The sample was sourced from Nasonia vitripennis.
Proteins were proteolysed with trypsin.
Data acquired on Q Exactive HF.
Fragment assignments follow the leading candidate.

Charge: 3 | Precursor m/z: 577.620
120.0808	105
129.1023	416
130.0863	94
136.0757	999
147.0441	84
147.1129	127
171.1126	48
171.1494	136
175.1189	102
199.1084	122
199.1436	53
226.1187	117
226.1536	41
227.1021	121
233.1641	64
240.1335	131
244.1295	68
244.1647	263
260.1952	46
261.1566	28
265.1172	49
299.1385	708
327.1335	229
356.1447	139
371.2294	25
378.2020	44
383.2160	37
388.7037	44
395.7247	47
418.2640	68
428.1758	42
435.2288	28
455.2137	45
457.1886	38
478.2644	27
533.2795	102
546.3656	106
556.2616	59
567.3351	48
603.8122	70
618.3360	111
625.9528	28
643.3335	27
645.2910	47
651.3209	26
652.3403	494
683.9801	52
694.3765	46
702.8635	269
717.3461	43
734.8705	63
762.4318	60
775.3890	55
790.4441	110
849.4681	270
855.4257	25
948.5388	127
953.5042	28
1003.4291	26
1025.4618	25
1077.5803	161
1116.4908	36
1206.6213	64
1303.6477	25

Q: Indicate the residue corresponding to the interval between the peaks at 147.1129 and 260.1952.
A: The difference is 113.0823, which corresponds to leucine or isoleucine (L/I), residue mass 113.0841.

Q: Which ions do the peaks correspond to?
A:
147.1129,y_1
260.1952,y_2
418.2640,y_4
546.3656,y_5
762.4318,y_7
849.4681,y_8
948.5388,y_9
1077.5803,y_10
1206.6213,y_11
603.8122,y_11++
652.3403,y_12++
435.2288,y_12+++
702.8635,y_13++
327.1335,b_2
428.1758,b_3
129.1023,y_1-H2O
130.0863,y_1-NH3
643.3335,y_12-H2O++
775.3890,y_14-H2O++
299.1385,a_2
171.1126,int(TP-CO)
199.1084,int(TP)
227.1021,int(PE)
244.1295,int(DK)
265.1172,int(YT)
356.1447,int(PEE)
455.2137,int(PEEV)
136.0757,immonium Y

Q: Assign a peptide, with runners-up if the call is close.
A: YYTPEEVSTDKGTIK
Confidence: 0.99